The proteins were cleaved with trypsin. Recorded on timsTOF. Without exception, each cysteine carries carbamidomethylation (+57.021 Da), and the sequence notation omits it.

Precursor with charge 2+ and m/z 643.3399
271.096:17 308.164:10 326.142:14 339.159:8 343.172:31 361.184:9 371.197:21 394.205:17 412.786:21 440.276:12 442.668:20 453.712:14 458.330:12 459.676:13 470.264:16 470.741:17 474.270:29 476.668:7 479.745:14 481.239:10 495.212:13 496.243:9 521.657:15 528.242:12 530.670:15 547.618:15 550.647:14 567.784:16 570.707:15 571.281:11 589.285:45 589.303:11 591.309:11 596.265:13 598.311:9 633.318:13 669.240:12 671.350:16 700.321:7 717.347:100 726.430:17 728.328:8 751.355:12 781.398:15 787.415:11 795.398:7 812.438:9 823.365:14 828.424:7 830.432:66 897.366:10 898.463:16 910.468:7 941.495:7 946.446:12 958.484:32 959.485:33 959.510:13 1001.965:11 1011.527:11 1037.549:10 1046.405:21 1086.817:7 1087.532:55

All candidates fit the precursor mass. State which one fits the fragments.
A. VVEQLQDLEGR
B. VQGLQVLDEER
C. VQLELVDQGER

The answer is A. Match counts for b and y ions: 8 for A, 0 for B and 2 for C.

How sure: 0.99
Assigned peaks:
717.347 → y6
830.432 → y7
1087.532 → y9
959.485 → y8 isotope
958.484 → y8
343.172 → y3-H2O
474.270 → y4
470.741 → y8-H2O^2+
479.745 → y8^2+
589.303 → y5
571.281 → y5-H2O
812.438 → y7-H2O
361.184 → y3
795.398 → b7-NH3
700.321 → y6-NH3